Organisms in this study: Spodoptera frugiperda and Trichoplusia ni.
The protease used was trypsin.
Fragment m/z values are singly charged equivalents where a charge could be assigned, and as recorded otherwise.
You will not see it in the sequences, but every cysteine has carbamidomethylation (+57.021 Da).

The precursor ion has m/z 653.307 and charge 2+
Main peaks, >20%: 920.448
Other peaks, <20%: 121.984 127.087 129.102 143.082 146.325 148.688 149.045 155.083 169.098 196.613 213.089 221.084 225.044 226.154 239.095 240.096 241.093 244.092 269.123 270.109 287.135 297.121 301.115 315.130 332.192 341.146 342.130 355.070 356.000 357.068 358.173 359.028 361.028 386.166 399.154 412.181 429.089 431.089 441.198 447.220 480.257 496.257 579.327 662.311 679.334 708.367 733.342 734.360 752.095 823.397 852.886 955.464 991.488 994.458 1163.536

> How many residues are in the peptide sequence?
Residues: 13.

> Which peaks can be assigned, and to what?
480.26 → y4
579.33 → y5 +V
708.37 → y6 +E
823.40 → y7 +D
920.45 → y8 +P
991.49 → y9 +A
1163.54 → y11 +GD
143.08 → b2 +AA
315.13 → b4 +GD
386.17 → b5 +A
297.12 → b4-H2O
287.14 → a4
358.17 → a5
169.10 → internal AP
213.09 → internal PD
244.09 → internal AGD
341.15 → internal GDAP
342.13 → internal PDE
399.15 → internal DAPD
441.20 → internal PDEV

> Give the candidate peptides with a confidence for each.
AAGDAPDEVFASR
Reliability: secure
Other contenders: none in contention

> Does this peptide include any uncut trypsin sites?
It has none.

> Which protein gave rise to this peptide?
Uncharacterized protein LOC113495895 (LOC113495895, A0A7E5VRC4, Trichoplusia ni), residues 1907 to 1919.